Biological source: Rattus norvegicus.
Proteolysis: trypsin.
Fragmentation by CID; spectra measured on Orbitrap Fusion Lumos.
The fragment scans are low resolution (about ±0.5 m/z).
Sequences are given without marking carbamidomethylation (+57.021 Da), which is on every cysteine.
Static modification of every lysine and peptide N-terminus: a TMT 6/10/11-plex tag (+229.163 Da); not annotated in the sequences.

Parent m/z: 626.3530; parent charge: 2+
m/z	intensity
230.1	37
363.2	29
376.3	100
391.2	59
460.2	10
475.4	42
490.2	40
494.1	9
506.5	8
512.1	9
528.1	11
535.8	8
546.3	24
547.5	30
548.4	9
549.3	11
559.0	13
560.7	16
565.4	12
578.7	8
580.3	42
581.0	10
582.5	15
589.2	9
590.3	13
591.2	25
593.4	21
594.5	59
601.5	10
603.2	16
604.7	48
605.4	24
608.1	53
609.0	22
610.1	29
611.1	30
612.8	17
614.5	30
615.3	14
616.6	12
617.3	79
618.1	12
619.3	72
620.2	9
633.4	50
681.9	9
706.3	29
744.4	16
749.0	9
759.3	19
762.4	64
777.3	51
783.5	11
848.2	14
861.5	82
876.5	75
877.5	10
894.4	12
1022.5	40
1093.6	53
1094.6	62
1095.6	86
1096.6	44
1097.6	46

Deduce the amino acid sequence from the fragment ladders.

The precursor, m/z 626.3530 with charge state 2+, has neutral mass 1250.691 Da.

y series, read from the C-terminus, starting from water plus a proton (19.018):
y1 376.3: +357.3 = K(+229.16)
y2 475.4: +99.1 = V
y3 546.3: +70.9 = A
y4 633.4: +87.1 = S
y5 762.4: +129.0 = E
Last y ion to MH+: 489.3 = maybe E + M, or F + L/I, or L/I + M(+15.99), or P + Y, after taking off the terminal +229.16; order not shown

b ladder, starting at 1.007 for a proton, read from the N-terminus:
b2 490.2: +489.2 = maybe E + M, or F + L/I, or L/I + M(+15.99), or P + Y, after taking off the terminal +229.16; order not shown
b3 619.3: +129.1 = E
b4 706.3: +87.0 = S
b5 777.3: +71.0 = A
b6 876.5: +99.2 = V
Subtracting water and the last b ion from MH+: 357.2 = K(+229.16)

Putting the steps together: <489.2>ESAVK. This is not a full sequence.

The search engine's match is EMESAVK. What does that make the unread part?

Gap 489.2 -> (tmt)-EM (489.246)
The peptide's calculated mass is 1250.695 Da.

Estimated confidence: 0.98
Matched peaks:
- y1, 376.3
- y2, 475.4
- b2, 490.2
- y3, 546.3
- precursor-H2O^2+, 617.3
- b3, 619.3
- b3 iso1, 620.2
- y4, 633.4
- b4, 706.3
- y5-H2O, 744.4
- b5-H2O, 759.3
- y5, 762.4
- b5, 777.3
- b6, 876.5
- b6 iso1, 877.5